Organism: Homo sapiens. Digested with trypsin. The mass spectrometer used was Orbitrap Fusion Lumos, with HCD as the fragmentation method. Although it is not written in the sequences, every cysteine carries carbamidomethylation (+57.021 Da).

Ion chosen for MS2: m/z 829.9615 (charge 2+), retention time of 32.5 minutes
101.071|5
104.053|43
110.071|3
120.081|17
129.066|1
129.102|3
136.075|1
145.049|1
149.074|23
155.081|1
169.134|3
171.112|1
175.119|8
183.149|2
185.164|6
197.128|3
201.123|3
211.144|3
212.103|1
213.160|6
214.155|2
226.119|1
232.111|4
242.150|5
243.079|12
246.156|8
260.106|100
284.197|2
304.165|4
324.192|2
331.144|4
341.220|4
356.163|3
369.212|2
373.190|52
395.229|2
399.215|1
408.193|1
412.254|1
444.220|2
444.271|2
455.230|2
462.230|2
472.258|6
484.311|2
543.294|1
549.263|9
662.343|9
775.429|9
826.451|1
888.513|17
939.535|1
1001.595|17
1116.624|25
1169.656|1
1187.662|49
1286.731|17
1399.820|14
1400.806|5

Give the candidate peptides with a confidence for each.
MQLVADLLLLSSEAR
How sure: confident

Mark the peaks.
imm. Q 101.071
imm. M 104.053
int VA 171.112
y1 175.119
int LV-28 185.164
int LS 201.123
int LV 213.160
int QL-28 214.155
a2 232.111
int QL 242.150
b2-17 243.079
y2 246.156
b2 260.106
int LVA 284.197
int QLV 341.220
b3-17 356.163
b3 373.190
int QLVA 412.254
y4-18 444.220
b4-17 455.230
y4 462.230
b4 472.258
b5 543.294
y5 549.263
y6 662.343
y7 775.429
y8 888.513
y9 1001.595
y10 1116.624
y11-18 1169.656
y11 1187.662
y12 1286.731
y13 1399.820

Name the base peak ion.
The peak at m/z 260.106 belongs to b2, i.e. the first 2 residues (MQ), charge 1+.

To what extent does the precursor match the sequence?
By calculation the m/z is 829.9609, which means an error of +0.7 ppm.